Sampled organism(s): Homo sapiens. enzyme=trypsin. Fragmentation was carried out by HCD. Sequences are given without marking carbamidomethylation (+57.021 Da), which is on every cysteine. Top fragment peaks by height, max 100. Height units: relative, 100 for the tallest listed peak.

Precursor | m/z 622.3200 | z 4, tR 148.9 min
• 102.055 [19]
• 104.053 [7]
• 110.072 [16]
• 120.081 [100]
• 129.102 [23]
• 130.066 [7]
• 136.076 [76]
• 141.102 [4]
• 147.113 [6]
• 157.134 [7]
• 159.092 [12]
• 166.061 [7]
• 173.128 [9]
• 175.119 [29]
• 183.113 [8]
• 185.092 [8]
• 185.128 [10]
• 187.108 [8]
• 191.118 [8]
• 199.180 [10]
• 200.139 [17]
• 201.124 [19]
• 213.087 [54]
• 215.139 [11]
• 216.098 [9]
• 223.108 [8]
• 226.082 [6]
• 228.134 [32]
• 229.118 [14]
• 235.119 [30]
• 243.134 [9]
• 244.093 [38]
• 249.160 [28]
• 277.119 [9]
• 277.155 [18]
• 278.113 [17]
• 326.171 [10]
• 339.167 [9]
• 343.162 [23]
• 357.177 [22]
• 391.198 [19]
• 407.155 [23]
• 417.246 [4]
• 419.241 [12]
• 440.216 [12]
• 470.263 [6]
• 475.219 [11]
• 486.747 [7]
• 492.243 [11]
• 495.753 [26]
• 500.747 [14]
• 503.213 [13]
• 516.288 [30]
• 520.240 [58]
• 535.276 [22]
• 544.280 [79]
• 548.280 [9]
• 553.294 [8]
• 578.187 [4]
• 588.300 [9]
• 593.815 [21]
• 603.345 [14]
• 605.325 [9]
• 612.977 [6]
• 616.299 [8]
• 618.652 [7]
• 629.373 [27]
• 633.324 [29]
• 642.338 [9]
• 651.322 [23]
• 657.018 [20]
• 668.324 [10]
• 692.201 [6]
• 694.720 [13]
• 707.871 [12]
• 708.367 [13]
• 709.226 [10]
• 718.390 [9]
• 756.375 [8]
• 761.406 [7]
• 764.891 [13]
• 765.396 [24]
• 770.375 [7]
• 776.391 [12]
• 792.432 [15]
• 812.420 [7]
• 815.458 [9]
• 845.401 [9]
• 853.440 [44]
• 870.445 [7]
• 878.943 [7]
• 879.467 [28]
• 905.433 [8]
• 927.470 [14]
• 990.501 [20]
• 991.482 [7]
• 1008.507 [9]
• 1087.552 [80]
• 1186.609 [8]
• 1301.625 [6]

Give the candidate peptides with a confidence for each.
IYNEIPDINLDVPHSYSVLER (prob. 99%)

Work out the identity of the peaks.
[(102.055, "E immonium"), (110.072, "H immonium"), (136.076, "Y immonium"), (175.119, "y1"), (185.092, "internal PD-CO"), (187.108, "internal SV"), (200.139, "internal IN-CO"), (201.124, "internal DI-CO"), (213.087, "internal PD"), (215.139, "internal EI-CO"), (216.098, "internal NE-CO"), (226.082, "internal NE-H2O"), (228.134, "internal IN"), (229.118, "internal DI"), (235.119, "internal PH"), (243.134, "internal EI"), (244.093, "internal NE"), (249.160, "a2"), (277.155, "b2"), (278.113, "internal YN"), (326.171, "internal IPD"), (339.167, "internal NEI-H2O"), (343.162, "internal DIN"), (357.177, "internal NEI"), (391.198, "b3"), (407.155, "internal YNE"), (417.246, "y3"), (440.216, "internal PDIN"), (486.747, "y8-H2O++"), (492.243, "a4"), (495.753, "y8++"), (503.213, "b4-NH3"), (520.240, "b4"), (535.276, "y9-H2O++"), (544.280, "y9++"), (553.294, "internal PDINL"), (593.815, "y10++"), (603.345, "y5"), (605.325, "a5"), (616.299, "b5-NH3"), (618.652, "y16+++"), (633.324, "b5"), (651.322, "y11++"), (668.324, "internal PDINLD"), (707.871, "y12++"), (708.367, "y12++ isotope"), (756.375, "y13-NH3++"), (764.891, "y13++"), (765.396, "y13++ isotope"), (812.420, "y14-H2O++"), (845.401, "b7"), (853.440, "y7"), (878.943, "y15++"), (927.470, "y16++"), (990.501, "y8"), (1087.552, "y9")]

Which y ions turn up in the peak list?
y1, y3, y5, y7, y8, y9, y10, y11, y12, y13, y15 and y16.